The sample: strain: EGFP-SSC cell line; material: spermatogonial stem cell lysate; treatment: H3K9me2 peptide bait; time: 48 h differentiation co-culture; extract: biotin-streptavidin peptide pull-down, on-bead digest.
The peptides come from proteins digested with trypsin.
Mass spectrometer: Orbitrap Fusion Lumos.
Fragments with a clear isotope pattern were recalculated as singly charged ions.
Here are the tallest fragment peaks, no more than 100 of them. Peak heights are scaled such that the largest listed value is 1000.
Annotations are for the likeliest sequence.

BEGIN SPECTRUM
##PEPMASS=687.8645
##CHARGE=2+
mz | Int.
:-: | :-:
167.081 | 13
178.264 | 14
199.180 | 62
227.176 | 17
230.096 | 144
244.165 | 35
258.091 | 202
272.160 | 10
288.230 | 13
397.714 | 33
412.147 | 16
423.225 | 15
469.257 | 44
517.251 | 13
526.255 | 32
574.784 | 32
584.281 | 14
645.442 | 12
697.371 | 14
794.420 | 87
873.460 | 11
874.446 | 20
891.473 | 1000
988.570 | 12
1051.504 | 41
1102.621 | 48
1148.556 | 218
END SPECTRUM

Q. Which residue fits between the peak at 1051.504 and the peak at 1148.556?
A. The gap comes to 97.052. The residue that fits is proline (P), residue mass 97.053.

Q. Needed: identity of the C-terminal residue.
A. Arginine, R.

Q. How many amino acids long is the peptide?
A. Residue count: 11.

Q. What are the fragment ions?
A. y7 = 891.473; y9 = 1148.556; int(PC[+57.0215]) = 258.091; int(PC[+57.0215]-CO) = 230.096; y6 = 794.420; a2 = 199.180; y3 = 469.257; y8 = 1051.504; y6++ = 397.714; y9++ = 574.784; y8++ = 526.255; y7-NH3 = 874.446; b2 = 227.176; int(PPLD) = 423.225; y4 = 584.281; y5 = 697.371; y8-H2O++ = 517.251; y7-H2O = 873.460

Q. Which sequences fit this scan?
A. LLPC[+57.0215]PPLDFFR
P(correct): 0.99